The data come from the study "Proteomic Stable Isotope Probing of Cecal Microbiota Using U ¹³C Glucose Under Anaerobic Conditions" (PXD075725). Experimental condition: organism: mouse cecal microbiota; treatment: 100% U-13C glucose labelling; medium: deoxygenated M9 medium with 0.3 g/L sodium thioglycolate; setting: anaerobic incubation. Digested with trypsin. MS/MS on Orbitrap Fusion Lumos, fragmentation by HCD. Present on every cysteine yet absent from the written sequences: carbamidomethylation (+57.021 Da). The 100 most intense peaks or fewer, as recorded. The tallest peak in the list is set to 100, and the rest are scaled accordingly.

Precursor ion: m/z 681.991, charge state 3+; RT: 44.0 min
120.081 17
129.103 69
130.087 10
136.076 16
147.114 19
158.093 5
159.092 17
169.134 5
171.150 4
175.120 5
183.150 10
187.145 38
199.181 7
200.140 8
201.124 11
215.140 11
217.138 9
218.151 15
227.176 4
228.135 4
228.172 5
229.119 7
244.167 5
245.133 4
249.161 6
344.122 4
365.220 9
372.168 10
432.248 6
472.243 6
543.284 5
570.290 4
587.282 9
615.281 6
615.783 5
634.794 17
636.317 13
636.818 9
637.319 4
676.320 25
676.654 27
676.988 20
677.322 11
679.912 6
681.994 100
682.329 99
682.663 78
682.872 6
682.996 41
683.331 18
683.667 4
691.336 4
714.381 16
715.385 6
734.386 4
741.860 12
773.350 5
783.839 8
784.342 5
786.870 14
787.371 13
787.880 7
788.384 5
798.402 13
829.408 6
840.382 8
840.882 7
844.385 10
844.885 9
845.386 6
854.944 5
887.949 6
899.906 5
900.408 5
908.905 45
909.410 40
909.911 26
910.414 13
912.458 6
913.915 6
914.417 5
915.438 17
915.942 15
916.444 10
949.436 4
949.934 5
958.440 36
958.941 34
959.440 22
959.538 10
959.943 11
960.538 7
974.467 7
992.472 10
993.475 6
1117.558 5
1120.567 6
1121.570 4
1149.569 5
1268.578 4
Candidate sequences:
* KVEDWDADRYQCIFAK	99%
Molecular formula: C91H134N24O28S | Calculated mass: 2042.9520 Da | Matched intensity: 70% | Neutral mass: 2042.951 Da
What each peak is: y1 (147.11); y2 (218.15); y3 (365.22); y8++ (543.28); y10++ (636.32); y12++ (786.87); y14++ (908.91); y15++ (958.44); b2 (228.17); b4 (472.24); b6 (773.35); b7 (844.39); b12++ (783.84); b13++ (840.38); b14++ (913.92); b15++ (949.44); y1-H2O (129.10); y1-NH3 (130.09); y2-H2O (200.14); y2-NH3 (201.12); y14-H2O++ (899.91); y15-NH3++ (949.93); prec-NH3+++ (676.32); prec+++ (681.99); immonium F (120.08); immonium Y (136.08); immonium W (159.09); y10++ 13C (636.82); y10++ 13C2 (637.32); prec-NH3+++ 13C (676.65); prec-NH3+++ 13C2 (676.99); prec-NH3+++ 13C3 (677.32); prec+++ 13C (682.33); prec+++ 13C2 (682.66); prec+++ 13C3 (683.00); b12++ 13C (784.34); y12++ 13C (787.37); y12++ 13C2 (787.88); y12++ 13C3 (788.38); b13++ 13C (840.88); b7 13C (845.39); y14-H2O++ 13C (900.41); y14++ 13C (909.41); y14++ 13C2 (909.91); y14++ 13C3 (910.41); b14++ 13C (914.42); y15++ 13C (958.94); y15++ 13C2 (959.44); y15++ 13C3 (959.94)